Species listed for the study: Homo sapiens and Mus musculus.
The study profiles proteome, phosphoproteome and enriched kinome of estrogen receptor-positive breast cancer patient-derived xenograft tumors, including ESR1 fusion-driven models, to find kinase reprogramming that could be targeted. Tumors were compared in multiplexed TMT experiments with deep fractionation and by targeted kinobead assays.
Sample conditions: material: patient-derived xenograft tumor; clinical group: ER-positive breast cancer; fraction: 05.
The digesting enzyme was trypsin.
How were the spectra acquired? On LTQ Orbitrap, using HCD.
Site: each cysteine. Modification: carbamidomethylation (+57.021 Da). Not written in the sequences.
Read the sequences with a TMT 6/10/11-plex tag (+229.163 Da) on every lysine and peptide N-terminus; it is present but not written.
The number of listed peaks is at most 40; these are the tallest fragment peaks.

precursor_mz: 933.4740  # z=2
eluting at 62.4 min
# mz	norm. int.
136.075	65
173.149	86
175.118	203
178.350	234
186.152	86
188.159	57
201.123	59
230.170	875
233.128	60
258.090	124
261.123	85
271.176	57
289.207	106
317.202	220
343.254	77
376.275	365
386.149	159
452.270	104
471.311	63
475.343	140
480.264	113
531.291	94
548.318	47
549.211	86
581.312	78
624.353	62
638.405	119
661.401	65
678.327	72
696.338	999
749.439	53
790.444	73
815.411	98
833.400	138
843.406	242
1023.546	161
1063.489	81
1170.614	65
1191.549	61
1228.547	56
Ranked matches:
1. SYTDFPCQYVK - almost certain
Chemical formula: C80[13C]8H130N16[15N]2O24S
Theoretical neutral mass: 1864.9435 Da
Error: -5.4 ppm
Matched intensity: 72%
Bond coverage: 8 of 10
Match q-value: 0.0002
Protein match: Protein phosphatase 1 regulatory subunit 3B (PPP1R3B, Q86XI6)
Position in protein: 171-181
Taxon: Homo sapiens
Measured neutral mass: 1864.933 Da
Stretches of unproven order: P6-Q8
Assignments:
imm Y: 136.075
intact tag: 230.170
int(PC): 258.090
a1: 289.207
b1: 317.202
y1: 376.275
int(PCQ): 386.149
a2: 452.270
y2: 475.343
b2: 480.264
int(PCQY): 549.211
b3: 581.312
y3: 638.405
b4-18: 678.327
b4: 696.338
y4-17: 749.439
a5: 815.411
b5: 843.406
y6: 1023.546
y7: 1170.614
b8: 1228.547